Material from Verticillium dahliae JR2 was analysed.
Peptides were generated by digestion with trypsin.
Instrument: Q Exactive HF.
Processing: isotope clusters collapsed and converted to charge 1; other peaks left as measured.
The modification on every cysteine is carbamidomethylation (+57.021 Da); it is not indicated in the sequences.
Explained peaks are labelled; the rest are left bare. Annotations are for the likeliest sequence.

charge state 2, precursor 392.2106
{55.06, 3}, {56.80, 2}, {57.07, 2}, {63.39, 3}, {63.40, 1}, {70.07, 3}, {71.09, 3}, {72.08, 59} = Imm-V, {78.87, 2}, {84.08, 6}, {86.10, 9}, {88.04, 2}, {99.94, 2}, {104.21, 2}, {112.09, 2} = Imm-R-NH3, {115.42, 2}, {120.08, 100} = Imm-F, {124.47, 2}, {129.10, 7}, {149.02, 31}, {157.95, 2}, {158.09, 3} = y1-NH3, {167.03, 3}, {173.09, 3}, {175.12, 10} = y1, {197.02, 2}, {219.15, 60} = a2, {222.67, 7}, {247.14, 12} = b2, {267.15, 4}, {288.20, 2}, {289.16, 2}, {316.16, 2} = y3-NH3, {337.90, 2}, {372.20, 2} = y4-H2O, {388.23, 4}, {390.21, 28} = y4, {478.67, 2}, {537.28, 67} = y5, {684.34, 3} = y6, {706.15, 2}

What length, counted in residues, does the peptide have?
7 residues in total.

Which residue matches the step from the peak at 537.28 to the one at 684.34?
The gap amounts to 147.06; the matching residue is phenylalanine (F) at residue mass 147.07.

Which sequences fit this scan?
1. VFFGTGR (firm, 98%)

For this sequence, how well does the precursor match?
Using the theoretical m/z of 392.2110, one obtains an error of -1.1 ppm.

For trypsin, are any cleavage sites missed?
Missed cleavages: none.

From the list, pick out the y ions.
y1, y4, y5 and y6.